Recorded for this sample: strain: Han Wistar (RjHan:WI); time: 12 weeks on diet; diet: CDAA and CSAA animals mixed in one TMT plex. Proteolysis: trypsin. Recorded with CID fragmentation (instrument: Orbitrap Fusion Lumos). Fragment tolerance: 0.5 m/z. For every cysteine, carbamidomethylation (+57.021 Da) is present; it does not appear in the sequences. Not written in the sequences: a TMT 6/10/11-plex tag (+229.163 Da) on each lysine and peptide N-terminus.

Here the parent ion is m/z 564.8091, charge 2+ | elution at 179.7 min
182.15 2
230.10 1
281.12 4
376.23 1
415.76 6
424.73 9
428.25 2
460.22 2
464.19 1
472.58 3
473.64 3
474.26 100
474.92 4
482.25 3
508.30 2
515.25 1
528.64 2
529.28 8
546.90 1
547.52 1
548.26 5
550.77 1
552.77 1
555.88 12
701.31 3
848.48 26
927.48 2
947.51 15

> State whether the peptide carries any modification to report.
Nope.

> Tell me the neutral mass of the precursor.
Using (m/z − 1.00728) × 2, the mass is 1127.604 Da.

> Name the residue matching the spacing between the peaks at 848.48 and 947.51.
The distance between the peaks is 99.03, which fits the residue mass of valine (V), 99.07.

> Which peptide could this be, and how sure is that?
VVEGSFVY 0.99

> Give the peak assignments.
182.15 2 y1
230.10 1 ?
281.12 4 y2
376.23 1 ?
415.76 6 ?
424.73 9 ?
428.25 2 ?
460.22 2 ?
464.19 1 ?
472.58 3 ?
473.64 3 ?
474.26 100 ?
474.92 4 ?
482.25 3 ?
508.30 2 ?
515.25 1 ?
528.64 2 ?
529.28 8 a3
546.90 1 ?
547.52 1 ?
548.26 5 ?
550.77 1 ?
552.77 1 ?
555.88 12 prec-H2O++
701.31 3 ?
848.48 26 b6
927.48 2 ?
947.51 15 b7

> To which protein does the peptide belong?
Rab GDP dissociation inhibitor alpha (Gdi1, P50398), residues 104 to 111.

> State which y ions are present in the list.
y1 and y2.